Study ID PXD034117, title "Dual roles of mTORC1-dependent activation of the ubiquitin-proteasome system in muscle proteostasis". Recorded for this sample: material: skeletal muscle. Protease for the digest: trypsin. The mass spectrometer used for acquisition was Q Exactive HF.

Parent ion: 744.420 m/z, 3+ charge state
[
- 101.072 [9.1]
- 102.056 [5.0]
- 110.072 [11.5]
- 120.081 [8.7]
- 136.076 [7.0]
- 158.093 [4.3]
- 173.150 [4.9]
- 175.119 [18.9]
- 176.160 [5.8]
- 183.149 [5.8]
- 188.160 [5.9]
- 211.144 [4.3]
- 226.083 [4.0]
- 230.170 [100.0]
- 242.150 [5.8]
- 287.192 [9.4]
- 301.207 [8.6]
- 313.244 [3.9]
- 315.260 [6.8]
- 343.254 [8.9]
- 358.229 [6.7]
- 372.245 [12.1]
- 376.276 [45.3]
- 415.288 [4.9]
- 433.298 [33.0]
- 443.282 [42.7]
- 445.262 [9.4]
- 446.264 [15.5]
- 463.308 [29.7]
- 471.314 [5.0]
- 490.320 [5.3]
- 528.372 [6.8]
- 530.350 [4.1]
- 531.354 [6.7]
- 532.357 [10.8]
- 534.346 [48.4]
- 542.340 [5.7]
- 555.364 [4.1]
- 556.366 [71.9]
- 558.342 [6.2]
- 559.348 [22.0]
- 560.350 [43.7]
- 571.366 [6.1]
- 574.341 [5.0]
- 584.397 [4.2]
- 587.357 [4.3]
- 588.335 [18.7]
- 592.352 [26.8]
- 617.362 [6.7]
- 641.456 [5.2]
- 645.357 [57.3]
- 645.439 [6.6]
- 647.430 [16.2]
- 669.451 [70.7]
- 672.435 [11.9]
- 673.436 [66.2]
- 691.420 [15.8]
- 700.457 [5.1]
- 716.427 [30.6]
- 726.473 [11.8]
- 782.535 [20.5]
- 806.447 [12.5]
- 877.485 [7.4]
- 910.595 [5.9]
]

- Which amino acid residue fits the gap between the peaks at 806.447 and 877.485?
  The spacing of 71.038 matches alanine (A), whose residue mass is 71.037.

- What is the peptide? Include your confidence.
  (+229.16)-AAALLLQNDTNADVESK(+229.16) (confident)

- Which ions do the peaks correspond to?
  101.072: imm. Q
102.056: imm. E
230.170: tag ion
301.207: b1
372.245: b2
376.276: y1
415.288: a3
443.282: b3
463.308: y2
528.372: a4
556.366: b4
574.341: y3-H2O
592.352: y3
641.456: a5
669.451: b5
691.420: y4
782.535: b6
806.447: y5
877.485: y6
910.595: b7